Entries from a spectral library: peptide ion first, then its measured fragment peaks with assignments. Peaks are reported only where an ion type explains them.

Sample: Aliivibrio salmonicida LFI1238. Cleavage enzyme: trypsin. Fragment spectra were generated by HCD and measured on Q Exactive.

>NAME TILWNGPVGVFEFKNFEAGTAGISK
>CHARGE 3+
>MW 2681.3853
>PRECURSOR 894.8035
187.144 100 a2
197.128 5 b2-H2O
201.123 4 int IS
215.139 73 b2
216.134 3 y2-H2O
234.145 20 y2
254.150 8 int GPV
269.124 4 int NGP
272.175 14 int LW-CO
276.170 4 int FK
277.118 6 int FE
300.171 16 int LW
301.130 6 int WN
310.212 3 b3-H2O
311.171 4 int GPVG
328.223 22 b3
347.229 5 y3
353.218 4 int PVGV
368.193 3 int NGPV
404.250 14 y4
414.214 4 int LWN
475.288 8 y5
514.303 5 b4
576.336 3 y6
633.357 10 y7
685.361 3 b6
704.394 14 y8
823.410 4 y15^2
833.435 9 y9
901.459 8 y17^2
980.505 7 y10
999.520 8 y19^2
1028.031 13 y20^2
1028.533 19 y20^2 13C
1076.541 7 y11-H2O
1085.052 11 y21^2
1085.553 18 y21^2 13C
1094.547 14 y11
1169.579 4 y22-NH3^2
1178.093 6 y22^2
1222.643 8 y12
1234.635 3 y23^2
1369.711 8 y13
1498.754 6 y14
1645.823 12 y15
1801.915 5 y17
Posterior probability: 0.99

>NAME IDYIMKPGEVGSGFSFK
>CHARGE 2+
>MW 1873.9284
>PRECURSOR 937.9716
129.102 37 y1-H2O
130.086 4 y1-NH3
136.076 60 immonium Y
147.113 7 y1
201.123 3 a2
217.137 3 int IM-CO
229.118 19 b2
245.132 4 int IM
251.103 4 int DY-CO
260.142 25 int MK
277.154 12 y2-NH3
279.097 7 int DY
284.124 7 int PGE
294.181 9 y2
364.186 4 a3
381.213 9 y3
383.192 5 int PGEV
392.181 92 b3
477.270 16 a4
505.266 16 b4
523.222 10 int DYIM
528.281 4 y4
556.274 3 y11^2
585.304 7 y5
608.312 2 a5
620.322 7 y12^2
636.306 4 b5
672.335 4 y6
729.356 15 y7
823.914 3 y15^2
824.416 4 y15^2 13C
828.424 10 y8
957.468 3 y9
1014.488 7 y10
1093.531 9 y11-H2O
1111.541 100 y11
1221.626 2 y12-H2O
1239.636 16 y12
1370.677 14 y13
Posterior probability: 0.99

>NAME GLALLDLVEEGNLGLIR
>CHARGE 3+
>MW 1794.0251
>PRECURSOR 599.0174
143.118 70 a2
157.134 11 int LA-CO
171.113 59 b2
175.119 48 y1
185.129 19 int LA
185.165 15 int LV-CO
199.180 11 int LL-CO
200.139 11 int NL-CO
201.123 24 int LD-CO
213.160 7 int LV
227.175 6 int LL
228.134 4 int NL
229.118 28 int LD
231.098 5 int EE-CO
241.082 5 int EE-H2O
242.150 59 b3
259.092 5 int EE
271.176 5 y2-NH3
284.197 6 int LGL
288.203 27 y2
327.239 15 a4
328.186 10 int DLV
342.202 29 int LLD
355.234 17 b4
401.286 5 y3
413.239 12 int ALLD
458.308 100 y4
571.392 24 y5
583.345 6 b6
685.435 16 y6
725.432 12 y7-NH3
742.457 40 y7
871.499 31 y8
982.533 5 y9-H2O
983.519 12 y9-NH3
1000.542 40 y9
1099.613 17 y10
Posterior probability: 0.98

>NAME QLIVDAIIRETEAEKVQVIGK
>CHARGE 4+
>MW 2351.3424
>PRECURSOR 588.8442
185.165 100 int IV-CO
186.124 24 y2-H2O
187.108 18 y2-NH3
204.134 89 y2
213.160 33 int IV
214.155 61 a2
215.103 18 int VD
224.139 62 b2-H2O
228.134 34 int VQ
242.150 24 b2
286.139 21 int VDA
317.218 36 y3
327.203 19 int VQV
328.186 21 int IVD
337.223 22 b3-H2O
338.207 28 b3-NH3
416.286 26 y4
486.298 16 y9^2
527.319 17 y5-NH3
544.345 33 y5
551.319 34 b5-H2O
584.340 54 p-H2O^4
584.591 72 p-NH3^4
584.841 58 p-NH3^4 13C
595.348 35 y16^3
633.690 60 y17^3
643.414 37 y6
666.712 46 y18^3
717.900 17 b13-H2O^2
771.504 20 y7
782.420 41 b14-H2O^2
800.458 19 y14^2
892.517 23 y16^2
950.031 53 y17^2
Posterior probability: 0.99